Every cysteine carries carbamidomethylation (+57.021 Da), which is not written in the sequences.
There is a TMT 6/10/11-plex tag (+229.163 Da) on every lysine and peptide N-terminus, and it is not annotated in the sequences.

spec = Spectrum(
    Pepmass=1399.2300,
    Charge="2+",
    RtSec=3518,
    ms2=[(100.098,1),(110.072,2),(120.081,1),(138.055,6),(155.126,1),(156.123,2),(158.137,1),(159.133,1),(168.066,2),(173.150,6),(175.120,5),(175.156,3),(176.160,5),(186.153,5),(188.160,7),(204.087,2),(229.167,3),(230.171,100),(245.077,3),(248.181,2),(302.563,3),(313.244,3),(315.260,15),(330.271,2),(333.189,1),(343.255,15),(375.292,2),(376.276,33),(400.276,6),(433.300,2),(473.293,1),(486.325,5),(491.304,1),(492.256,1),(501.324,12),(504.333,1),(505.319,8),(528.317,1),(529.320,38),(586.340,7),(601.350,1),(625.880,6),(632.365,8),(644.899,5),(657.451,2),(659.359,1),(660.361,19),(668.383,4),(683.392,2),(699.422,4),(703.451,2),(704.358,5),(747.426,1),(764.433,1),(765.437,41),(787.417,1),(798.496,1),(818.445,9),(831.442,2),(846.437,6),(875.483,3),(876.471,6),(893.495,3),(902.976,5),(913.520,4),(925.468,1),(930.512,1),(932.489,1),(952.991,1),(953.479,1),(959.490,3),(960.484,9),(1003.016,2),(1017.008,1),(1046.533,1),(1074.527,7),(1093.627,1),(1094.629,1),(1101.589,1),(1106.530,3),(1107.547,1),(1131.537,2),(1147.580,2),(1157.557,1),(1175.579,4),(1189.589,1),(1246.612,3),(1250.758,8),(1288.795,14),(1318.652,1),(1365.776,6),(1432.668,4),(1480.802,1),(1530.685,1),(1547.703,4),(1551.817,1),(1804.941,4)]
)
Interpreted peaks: 376.276: y1, 505.319: y2, 668.383: y3, 765.437: y4, 893.495: y5, 1250.758: y6, 1365.776: y7, 1480.802: y8, 343.255: b1, 400.276: b2, 529.320: b3, 660.361: b4, 846.437: b5, 960.484: b6, 1074.527: b7, 1175.579: b8, 1246.612: b9, 1432.668: b11, 1547.703: b12, 952.991: b13++, 1017.008: b14++, 747.426: y4-H2O, 875.483: y5-H2O, 876.471: y5-NH3, 1157.557: b8-H2O, 1530.685: b12-NH3, 315.260: a1, 501.324: a3, 632.365: a4, 818.445: a5, 932.489: a6, 1046.533: a7, 1147.580: a8, 473.293: int(DK), 486.325: int(KQ), 601.350: int(DKQ), 659.359: int(ADDK), 230.171: intact tag
Peptide candidates:
  LGEMWNNTAADDKQPYEK (confidence 99%)
Modified residues: only the fixed ones
Molecular formula: C115[13C]12H196N27[15N]3O38S
Calculated monoisotopic mass: 2796.4361 Da
Precursor error: +3.3 ppm
Backbone bonds with an ion: 17 of 17
From protein: High mobility group protein B1 (Hmgb1, P63158)
Protein positions: 129-146
Organism: Mus musculus
Observed mass: 2796.445 Da
Order not shown by the fragments: none

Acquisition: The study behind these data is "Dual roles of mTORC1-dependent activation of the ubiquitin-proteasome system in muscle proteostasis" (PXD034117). Material from Mus musculus was analysed. Sample conditions: material: skeletal muscle. The proteins had been digested by trypsin. Instrument used: Q Exactive HF.